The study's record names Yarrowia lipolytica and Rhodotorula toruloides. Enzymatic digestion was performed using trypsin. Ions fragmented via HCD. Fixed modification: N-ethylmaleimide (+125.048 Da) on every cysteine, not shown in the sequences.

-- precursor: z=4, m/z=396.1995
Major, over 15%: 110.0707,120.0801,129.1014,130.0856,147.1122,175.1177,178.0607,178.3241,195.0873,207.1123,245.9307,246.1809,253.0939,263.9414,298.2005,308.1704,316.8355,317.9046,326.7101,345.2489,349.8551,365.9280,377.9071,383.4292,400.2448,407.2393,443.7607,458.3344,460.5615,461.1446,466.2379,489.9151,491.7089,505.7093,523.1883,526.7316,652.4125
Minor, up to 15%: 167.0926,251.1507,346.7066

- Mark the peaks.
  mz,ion
326.7101,y6^2+
120.0801,imm(F)
652.4125,y6
110.0707,imm(H)
147.1122,y1
129.1014,y1-18
458.3344,y4
400.2448,y7^2+
130.0856,y1-17
195.0873,internal GH
246.1809,y2
443.7607,y8^2+
345.2489,y3
466.2379,y13^3+
308.1704,internal GHL
407.2393,internal GHLV
253.0939,internal HD
489.9151,y14^3+
298.2005,y5^2+
167.0926,internal GH-28
251.1507,internal HL

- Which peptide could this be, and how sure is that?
  NAGHDSNSFGHLVVK
Match probability: 99%

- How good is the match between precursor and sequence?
  Referenced to the computed m/z of 396.1997, the error is -0.4 ppm.

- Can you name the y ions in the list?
  y1, y2, y3, y4, y5, y6, y7, y8, y13 and y14.

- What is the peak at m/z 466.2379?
  At m/z 466.2379 the ion is y13^3+, which denotes the last 13 residues (GHDSNSFGHLVVK), charge 3+.